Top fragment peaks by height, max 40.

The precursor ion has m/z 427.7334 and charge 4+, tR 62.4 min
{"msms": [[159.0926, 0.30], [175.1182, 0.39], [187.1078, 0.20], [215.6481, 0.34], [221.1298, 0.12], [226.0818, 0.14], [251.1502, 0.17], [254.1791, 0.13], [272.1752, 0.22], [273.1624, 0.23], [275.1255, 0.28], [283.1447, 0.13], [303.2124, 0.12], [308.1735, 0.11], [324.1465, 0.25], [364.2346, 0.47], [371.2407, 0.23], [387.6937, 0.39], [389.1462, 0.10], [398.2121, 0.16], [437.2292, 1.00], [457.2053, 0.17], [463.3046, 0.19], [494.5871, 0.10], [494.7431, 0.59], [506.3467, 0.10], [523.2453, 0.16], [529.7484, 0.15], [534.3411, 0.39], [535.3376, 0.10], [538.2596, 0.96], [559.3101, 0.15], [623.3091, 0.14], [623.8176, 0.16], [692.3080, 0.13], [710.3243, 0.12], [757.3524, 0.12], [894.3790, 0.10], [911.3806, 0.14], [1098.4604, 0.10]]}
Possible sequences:
  LLHVAVSDVNDDVRR: 99%
Chemical formula: C72H122N24O24
Theoretical neutral mass: 1706.9064 Da
Mass error: -1.1 ppm
Explained intensity: 63%
Bonds covered: 11 of 14
Precursor neutral mass: 1706.904 Da
Peak assignments: 175.1182 y1, 187.1078 internal VS, 215.6481 y3++, 251.1502 internal LH, 273.1624 y4++, 308.1735 internal HVA, 364.2346 b3, 387.6937 y6++, 437.2292 y7++, 463.3046 b4, 494.5871 y13+++, 494.7431 y8++, 506.3467 a5, 529.7484 y9-NH3++, 534.3411 b5, 538.2596 y9++, 623.3091 y11++, 757.3524 y6-NH3

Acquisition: The specimen is from Mus musculus. Protein digestion was performed with trypsin. The instrument in this experiment was Orbitrap Exploris 480; ions were fragmented by HCD.